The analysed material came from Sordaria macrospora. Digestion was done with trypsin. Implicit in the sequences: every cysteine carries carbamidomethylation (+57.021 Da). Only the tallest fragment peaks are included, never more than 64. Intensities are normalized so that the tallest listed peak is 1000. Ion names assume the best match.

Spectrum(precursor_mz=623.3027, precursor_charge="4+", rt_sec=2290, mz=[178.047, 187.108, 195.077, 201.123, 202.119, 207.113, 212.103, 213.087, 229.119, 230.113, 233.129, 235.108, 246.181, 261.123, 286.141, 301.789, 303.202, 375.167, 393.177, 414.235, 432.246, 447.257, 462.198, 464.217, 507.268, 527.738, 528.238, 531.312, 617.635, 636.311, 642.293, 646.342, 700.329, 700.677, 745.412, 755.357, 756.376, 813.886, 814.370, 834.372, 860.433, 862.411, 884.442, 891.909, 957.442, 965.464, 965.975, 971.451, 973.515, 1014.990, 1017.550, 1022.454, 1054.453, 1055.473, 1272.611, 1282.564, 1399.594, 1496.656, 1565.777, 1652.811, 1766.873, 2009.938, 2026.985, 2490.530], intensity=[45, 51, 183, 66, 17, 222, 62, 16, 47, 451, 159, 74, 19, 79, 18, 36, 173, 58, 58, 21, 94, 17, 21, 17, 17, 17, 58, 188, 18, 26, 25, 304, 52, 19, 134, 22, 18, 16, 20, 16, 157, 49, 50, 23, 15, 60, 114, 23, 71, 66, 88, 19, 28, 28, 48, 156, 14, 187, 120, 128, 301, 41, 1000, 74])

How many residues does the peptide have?
Length: 22 residues.

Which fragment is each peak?
246.181	y2 +VK
303.202	y3 +G
432.246	y4 +E
531.312	y5 +V
646.342	y6 +D
745.412	y7 +V
860.433	y8 +D
973.515	y9 +I
1272.611	y12 +PSD
1565.777	y14 +HR
1652.811	y15 +S
1766.873	y16 +N
965.464	y17++ +Y
2026.985	y18 +P
230.113	b2 +TQ
393.177	b3 +Y
464.217	b4 +A
414.235	y4-H2O
2009.938	y18-NH3
212.103	b2-H2O
213.087	b2-NH3
375.167	b3-H2O
971.451	b17-H2O++
202.119	a2
201.123	internal-DI-CO
207.113	internal-YA-CO
229.119	internal-DI
233.129	internal-PY-CO
235.108	internal-YA
261.123	internal-PY
286.141	internal-VEG
462.198	internal-PYNS
755.357	internal-PYNSHR

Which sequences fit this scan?
TQYAPYNSHRPSDIDVDVEGVK
Probability correct: 99%
Alternatives: none

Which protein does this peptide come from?
Hsp70 protein (SMACR_08182, A0A8S8ZNT1), residues 575 to 596.